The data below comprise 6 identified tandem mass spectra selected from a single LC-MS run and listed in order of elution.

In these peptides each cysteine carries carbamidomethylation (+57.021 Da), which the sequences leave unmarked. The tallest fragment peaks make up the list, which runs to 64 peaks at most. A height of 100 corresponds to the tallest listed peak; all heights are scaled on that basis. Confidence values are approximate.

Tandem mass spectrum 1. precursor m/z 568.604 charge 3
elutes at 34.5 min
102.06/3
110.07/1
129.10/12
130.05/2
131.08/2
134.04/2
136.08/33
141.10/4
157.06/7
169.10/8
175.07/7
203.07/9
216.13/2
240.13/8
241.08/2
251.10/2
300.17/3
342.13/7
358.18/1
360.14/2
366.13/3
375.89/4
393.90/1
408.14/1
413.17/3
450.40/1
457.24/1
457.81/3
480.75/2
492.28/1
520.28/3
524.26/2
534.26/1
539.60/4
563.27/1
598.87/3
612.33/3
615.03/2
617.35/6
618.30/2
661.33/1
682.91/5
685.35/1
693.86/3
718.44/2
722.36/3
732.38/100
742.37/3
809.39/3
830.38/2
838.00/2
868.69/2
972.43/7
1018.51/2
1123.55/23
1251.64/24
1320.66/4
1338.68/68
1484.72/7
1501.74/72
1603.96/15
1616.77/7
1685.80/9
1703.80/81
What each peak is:
134.04	y1
136.08	Y immonium
175.07	a2
203.07	b2
216.13	int(SK)
251.10	int(YS)
366.13	b3
480.75	y8(2+)
520.28	int(KYLD)
539.60	y13(3+)
661.33	y11-NH3(2+)
732.38	y6
742.37	y12-H2O(2+)
830.38	y7-NH3
972.43	b8
1123.55	y9
1251.64	y10
1320.66	y11-H2O
1338.68	y11
1484.72	y12-NH3
1501.74	y12
1616.77	y13
1703.80	precursor
Match: SDYSKYLDSRRAQD, confident, 99%
Precursor neutral mass: 1702.790 Da

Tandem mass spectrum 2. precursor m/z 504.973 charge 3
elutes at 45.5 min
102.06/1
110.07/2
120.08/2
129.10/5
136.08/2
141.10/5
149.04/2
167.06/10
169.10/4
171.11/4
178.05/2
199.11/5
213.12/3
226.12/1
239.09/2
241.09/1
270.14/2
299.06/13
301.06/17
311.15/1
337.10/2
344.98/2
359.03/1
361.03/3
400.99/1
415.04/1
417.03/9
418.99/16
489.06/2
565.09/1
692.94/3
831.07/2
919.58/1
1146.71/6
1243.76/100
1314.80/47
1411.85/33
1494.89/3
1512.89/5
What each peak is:
141.10	int(PA-CO)
169.10	int(PA)
171.11	a2
199.11	b2
213.12	y2
226.12	int(PQ)
270.14	b3
919.58	y8
1146.71	y10
1243.76	y11
1314.80	y12
1411.85	y13
Match: TPAPQVPARRLLPP, probable, 90%
Precursor neutral mass: 1511.897 Da

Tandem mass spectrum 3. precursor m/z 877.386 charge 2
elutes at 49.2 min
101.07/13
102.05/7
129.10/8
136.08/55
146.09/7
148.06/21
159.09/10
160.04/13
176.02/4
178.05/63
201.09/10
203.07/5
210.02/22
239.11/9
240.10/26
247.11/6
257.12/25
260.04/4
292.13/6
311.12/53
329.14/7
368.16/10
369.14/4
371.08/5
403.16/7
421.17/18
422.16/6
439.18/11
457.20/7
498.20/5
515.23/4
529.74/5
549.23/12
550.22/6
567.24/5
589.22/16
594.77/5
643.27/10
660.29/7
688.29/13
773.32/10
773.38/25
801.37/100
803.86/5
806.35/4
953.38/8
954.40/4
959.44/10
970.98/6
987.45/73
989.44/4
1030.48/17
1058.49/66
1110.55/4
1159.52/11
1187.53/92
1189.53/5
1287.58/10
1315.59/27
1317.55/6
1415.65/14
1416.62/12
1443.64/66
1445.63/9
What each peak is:
101.07	Q immonium
102.05	E immonium
136.08	Y immonium
148.06	y1
159.09	W immonium
201.09	int(AE)
203.07	b2
257.12	int(QQ)
292.13	int(QY)
311.12	y2
329.14	int(AEQ)
421.17	y3-H2O
422.16	y3-NH3
439.18	y3
457.20	int(AEQQ)
529.74	b9(2+)
549.23	y4-H2O
550.22	y4-NH3
567.24	y4
589.22	b5
688.29	b6
773.38	a7
801.37	b7
803.86	b13(2+)
987.45	b8
1030.48	a9
1058.49	b9
1187.53	b10
1315.59	b11
1415.65	a12
1443.64	b12
Match: SDDDRVIWAEQQYE, confident, 99%
Precursor neutral mass: 1752.757 Da

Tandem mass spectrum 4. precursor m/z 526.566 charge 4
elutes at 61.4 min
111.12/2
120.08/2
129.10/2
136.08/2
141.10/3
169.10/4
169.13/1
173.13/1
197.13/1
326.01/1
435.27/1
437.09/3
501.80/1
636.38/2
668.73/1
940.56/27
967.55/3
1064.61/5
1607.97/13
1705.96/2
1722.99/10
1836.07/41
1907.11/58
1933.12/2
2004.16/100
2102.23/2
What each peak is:
141.10	int(PA-CO)
169.10	int(PA)
169.13	a2
197.13	b2
501.80	y19(4+)
636.38	y18(3+)
668.73	y19(3+)
940.56	y9
1607.97	y15
1705.96	y16-NH3
1722.99	y16
1836.07	y17
1907.11	y18
2004.16	y19
Match: VPAIDLARVLDLGPITRRGA, probable, 90%
Precursor neutral mass: 2102.235 Da

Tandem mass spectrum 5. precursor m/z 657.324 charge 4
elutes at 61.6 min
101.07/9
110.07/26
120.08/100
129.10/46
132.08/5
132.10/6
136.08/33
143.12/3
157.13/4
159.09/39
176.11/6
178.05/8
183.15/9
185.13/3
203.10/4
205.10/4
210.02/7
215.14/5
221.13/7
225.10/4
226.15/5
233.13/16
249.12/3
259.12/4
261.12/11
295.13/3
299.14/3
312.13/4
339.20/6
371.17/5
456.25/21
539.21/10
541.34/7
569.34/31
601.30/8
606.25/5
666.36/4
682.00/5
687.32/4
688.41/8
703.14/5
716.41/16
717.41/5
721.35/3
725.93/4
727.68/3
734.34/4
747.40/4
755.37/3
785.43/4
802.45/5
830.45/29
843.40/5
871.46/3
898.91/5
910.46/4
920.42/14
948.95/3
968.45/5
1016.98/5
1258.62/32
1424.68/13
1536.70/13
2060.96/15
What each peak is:
101.07	Q immonium
110.07	H immonium
120.08	F immonium
136.08	Y immonium
159.09	W immonium
225.10	int(SH)
233.13	int(PY-CO)
261.12	int(PY)
295.13	y2
312.13	int(SSH)
339.20	int(PLQ)
456.25	b4
539.21	int(PYYD)
541.34	a5
569.34	b5
606.25	y5
687.32	y11(2+)
688.41	a6
716.41	b6
734.34	y6
830.45	b7
898.91	y14(2+)
910.46	b8-NH3
920.42	y7
1258.62	y10
1536.70	y12
Match: RLGELFNPYYDPLQWKSSHFE, confident, 99%
Precursor neutral mass: 2625.267 Da

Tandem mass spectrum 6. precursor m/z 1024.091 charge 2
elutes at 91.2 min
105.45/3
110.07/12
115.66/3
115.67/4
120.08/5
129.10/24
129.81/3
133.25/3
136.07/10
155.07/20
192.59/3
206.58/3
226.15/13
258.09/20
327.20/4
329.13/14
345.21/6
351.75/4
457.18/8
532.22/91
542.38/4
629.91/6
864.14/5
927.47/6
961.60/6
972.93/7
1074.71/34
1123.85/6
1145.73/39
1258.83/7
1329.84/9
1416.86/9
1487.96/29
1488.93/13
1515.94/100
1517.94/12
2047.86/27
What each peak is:
258.09	int(PC)
329.13	int(PCA)
457.18	int(PCAQ)
532.22	y5
629.91	b12(2+)
961.60	b9
1074.71	b10
1145.73	b11
1258.83	b12
1329.84	b13
1487.96	a15
1515.94	b15
Match: SPLRPLLLALALASVPCAQG, probable, 90%
Precursor neutral mass: 2046.167 Da

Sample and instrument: Species listed for the study: Homo sapiens and Mus musculus. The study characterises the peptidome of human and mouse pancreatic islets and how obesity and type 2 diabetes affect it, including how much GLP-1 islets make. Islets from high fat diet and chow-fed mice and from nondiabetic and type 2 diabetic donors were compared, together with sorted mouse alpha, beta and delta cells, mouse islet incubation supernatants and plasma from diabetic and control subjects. The spectra come from peptides that were not subjected to protease digestion. The peptides were measured on Q Exactive.